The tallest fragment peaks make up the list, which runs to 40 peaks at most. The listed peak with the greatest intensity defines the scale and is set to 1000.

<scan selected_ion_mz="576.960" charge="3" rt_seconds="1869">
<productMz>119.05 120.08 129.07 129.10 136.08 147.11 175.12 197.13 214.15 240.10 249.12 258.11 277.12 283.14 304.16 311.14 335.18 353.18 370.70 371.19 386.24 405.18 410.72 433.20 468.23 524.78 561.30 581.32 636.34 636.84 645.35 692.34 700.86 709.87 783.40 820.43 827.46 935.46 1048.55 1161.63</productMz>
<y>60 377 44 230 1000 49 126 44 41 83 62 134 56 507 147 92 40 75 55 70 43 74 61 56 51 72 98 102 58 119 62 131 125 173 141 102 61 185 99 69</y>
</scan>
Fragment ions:
120.08  immonium F
136.08  immonium Y
175.12  y1
240.10  int EQ-H2O
249.12  int FE-CO
258.11  int EQ
277.12  int FE
283.14  a2
304.16  y2
311.14  b2
353.18  int EQL-H2O
371.19  int EQL
405.18  int FEQ
410.72  y6^2
433.20  y3
468.23  y7^2
524.78  y8^2
561.30  y4
581.32  y9^2
636.34  y10-H2O^2
636.84  y10-NH3^2
645.35  y10^2
692.34  y5
700.86  y11-H2O^2
709.87  y11^2
783.40  y12^2
820.43  y6
935.46  y7
1048.55  y8
1161.63  y9
Likeliest peptide: YFEQLIDKMKEER [high]
Intensity explained: 87%
Cleavages seen: 12 of 12
Measured neutral mass: 1727.858 Da
Order taken from the database: none

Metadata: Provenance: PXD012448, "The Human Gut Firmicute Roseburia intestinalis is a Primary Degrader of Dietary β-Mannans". Species: Roseburia intestinalis L1-82. Sample details: strain: L1-82; genome: PRJNA30005; medium: YCFA with 0.5% glucose; time: mid-exponential phase. Enzyme used for proteolysis: trypsin. Recorded with HCD fragmentation (instrument: Q Exactive).